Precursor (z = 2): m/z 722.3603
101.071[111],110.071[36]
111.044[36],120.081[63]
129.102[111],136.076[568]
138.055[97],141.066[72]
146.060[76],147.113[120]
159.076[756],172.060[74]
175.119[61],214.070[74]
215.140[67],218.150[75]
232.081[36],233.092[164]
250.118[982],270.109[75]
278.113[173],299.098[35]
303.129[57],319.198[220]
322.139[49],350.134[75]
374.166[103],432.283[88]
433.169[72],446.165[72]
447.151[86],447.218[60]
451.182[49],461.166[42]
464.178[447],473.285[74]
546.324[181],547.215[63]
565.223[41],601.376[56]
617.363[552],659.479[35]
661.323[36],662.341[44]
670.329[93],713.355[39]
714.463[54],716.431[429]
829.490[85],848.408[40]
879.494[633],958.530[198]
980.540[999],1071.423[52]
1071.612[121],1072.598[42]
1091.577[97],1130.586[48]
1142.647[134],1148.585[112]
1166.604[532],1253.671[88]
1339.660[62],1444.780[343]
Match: NYE(+57.02)TYVANITAK
Assignment confidence: 90%
Modifications: carbamidomethylation on E3; Elemental formula: C64H98N16O22; Mass error: +1.3 ppm; Matched intensity: 65%; Bond coverage: 10 of 11; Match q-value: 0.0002; From protein: Tetratricopeptide repeat-containing protein (SAMN05444388_1117, A0A1M5T6F1); Species: Flavobacterium johnsoniae; Precursor neutral mass: 1442.706 Da; Residues whose order the peaks leave open: N1-Y2
Fragment annotation: {"980.540": "y9", "250.118": "a2", "879.494": "y8", "136.076": "immonium Y", "617.363": "y6", "1166.604": "y10", "464.178": "b3", "716.431": "y7", "319.198": "y3", "546.324": "y5", "278.113": "b2", "147.113": "y1", "1148.585": "y10-H2O", "129.102": "y1-H2O", "432.283": "y4", "447.151": "b3-NH3", "350.134": "int(YE(+57.02))", "218.150": "y2", "446.165": "b3-H2O", "433.169": "int(YE(+57.02)T-H2O)", "215.140": "int(IT)", "547.215": "b4-H2O", "322.139": "int(YE(+57.02)-CO)", "451.182": "int(YE(+57.02)T)", "565.223": "b4", "713.355": "prec-H2O 2+"}

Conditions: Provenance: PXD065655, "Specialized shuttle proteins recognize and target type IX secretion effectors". The specimen is from Flavobacterium johnsoniae. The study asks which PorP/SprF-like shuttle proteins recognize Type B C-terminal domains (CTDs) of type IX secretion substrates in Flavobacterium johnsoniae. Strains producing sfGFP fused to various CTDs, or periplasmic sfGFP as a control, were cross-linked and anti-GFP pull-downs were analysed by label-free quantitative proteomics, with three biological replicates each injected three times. Sample conditions: strain: CJ1827 (streptomycin-resistant derivative of ATCC 17061); material: cell lysate; medium: Casitone Yeast Extract (CYE); extract: anti-GFP co-immunoprecipitation after DSSO cross-linking. Proteins were subjected to digestion with trypsin. The mass spectrometer was Q Exactive Plus. Note that fragments of known charge are reported as if singly charged.